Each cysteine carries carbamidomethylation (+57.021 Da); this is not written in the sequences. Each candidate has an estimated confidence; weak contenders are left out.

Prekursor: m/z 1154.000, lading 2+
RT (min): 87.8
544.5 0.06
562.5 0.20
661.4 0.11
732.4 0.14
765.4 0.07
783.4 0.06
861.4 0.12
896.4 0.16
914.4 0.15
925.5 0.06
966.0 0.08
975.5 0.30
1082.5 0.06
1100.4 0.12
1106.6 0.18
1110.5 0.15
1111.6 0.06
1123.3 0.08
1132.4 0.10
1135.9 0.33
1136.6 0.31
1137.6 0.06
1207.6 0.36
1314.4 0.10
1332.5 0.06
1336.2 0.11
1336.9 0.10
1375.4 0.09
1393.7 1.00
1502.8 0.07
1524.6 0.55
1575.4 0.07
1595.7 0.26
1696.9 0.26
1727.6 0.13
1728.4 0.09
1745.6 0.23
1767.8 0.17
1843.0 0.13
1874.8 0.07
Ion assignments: 562.5 y5; 661.4 y6; 732.4 y7; 861.4 y8; 975.5 y9; 1106.6 y10; 1207.6 y11; 1393.7 y13; 1524.6 y14; 1595.7 y15; 1696.9 y16; 1767.8 y17; 966.0 y18++; 783.4 b7; 914.4 b8; 1100.4 b10; 1332.5 b12; 1745.6 b16; 1874.8 b17; 765.4 b7-H2O; 896.4 b8-H2O; 1082.5 b10-H2O; 1314.4 b12-H2O
First choice: FNDYATAMGETMNEAVEQTGK
P(correct): 99%
Modifications: none; Chemical formula: C96H147N25O37S2; Calculated monoisotopic mass: 2305.9831 Da; Intensity explained: 70%; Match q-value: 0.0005; Organism: Saccharomyces cerevisiae; Order taken from the database: F1-D3, G9-E10, Q18-K21

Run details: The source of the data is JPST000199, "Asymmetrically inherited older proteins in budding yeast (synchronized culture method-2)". The biological material was derived from Saccharomyces cerevisiae. Sample conditions: run type: fraction series; material: mother cells; time: one synchronized cell cycle from virgin G1 cells; fraction: 2. Proteolysis was carried out with trypsin. The data come from LTQ Orbitrap. MS2 resolution: low (0.5 m/z tolerance).